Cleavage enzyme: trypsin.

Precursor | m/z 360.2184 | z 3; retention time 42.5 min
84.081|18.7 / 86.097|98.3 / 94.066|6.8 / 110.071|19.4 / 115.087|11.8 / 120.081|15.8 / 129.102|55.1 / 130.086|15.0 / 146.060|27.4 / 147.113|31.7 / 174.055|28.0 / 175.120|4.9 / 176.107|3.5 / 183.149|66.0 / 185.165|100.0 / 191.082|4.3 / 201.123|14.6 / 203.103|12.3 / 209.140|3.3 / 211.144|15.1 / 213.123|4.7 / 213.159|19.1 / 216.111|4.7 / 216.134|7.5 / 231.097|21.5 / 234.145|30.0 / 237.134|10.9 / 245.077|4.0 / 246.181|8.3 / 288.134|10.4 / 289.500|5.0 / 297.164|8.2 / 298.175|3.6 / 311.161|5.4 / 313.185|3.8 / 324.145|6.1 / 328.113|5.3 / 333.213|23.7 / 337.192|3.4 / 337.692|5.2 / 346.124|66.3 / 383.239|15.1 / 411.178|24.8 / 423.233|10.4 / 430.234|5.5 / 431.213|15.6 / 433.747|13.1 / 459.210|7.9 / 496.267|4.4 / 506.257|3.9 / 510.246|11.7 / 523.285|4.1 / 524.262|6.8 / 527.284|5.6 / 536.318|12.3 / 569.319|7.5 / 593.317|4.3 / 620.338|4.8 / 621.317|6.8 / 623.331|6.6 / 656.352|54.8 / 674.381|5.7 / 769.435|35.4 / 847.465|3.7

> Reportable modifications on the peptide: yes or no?
None.

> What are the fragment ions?
mz,ion
147.113,y1
246.181,y2
383.239,y3
569.319,y4
656.352,y5
769.435,y6
433.747,y7++
289.500,y7+++
213.159,b2
129.102,y1-H2O
130.086,y1-NH3
185.165,a2
298.175,internal PLS
411.178,internal SWH
510.246,internal SWHV
524.262,internal LSWH
621.317,internal PLSWH
84.081,imm(K-NH3)
86.097,imm(L/I)
110.071,imm(H)

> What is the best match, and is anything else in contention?
LVPLSWHVK (confident)